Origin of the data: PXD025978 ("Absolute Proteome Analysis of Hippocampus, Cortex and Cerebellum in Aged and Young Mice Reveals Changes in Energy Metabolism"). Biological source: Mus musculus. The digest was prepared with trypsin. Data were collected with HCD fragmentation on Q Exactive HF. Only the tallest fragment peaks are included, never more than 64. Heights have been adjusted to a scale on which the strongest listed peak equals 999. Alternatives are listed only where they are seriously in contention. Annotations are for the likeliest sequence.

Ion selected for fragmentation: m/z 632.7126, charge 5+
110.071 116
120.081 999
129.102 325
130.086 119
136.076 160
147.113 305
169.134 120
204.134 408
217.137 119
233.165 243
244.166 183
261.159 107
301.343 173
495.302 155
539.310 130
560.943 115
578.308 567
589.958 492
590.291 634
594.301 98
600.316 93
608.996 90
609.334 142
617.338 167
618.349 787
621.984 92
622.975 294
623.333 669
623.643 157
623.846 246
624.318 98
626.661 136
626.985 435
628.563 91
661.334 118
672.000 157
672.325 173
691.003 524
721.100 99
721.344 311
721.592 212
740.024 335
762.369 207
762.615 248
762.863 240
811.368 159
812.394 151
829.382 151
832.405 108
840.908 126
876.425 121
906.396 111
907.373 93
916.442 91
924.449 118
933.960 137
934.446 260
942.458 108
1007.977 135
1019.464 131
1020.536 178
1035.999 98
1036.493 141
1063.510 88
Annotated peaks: 147.113 y1, 204.134 y2, 840.908 y15(2+), 560.943 y15(3+), 933.960 y17(2+), 622.975 y17(3+), 672.000 y18(3+), 1035.999 y19(2+), 691.003 y19(3+), 740.024 y20(3+), 924.449 y25(3+), 261.159 b2, 829.382 b7, 942.458 b8, 129.102 y1-H2O, 130.086 y1-NH3, 832.405 y15-NH3(2+), 811.368 b7-H2O, 233.165 a2, 110.071 imm. H, 120.081 imm. F, 1036.493 y19(2+) 13C
Suggested sequence: LFQEHSSIFGFSVSHTTRNPRPGEEDGK (0.90)
Formula: C138H207N41O45
Theoretical neutral mass: 3158.5170 Da
Matched intensity: 37%
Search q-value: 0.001
Order taken from the database: L1-F2, E4-S7, S12-V13, S14-D26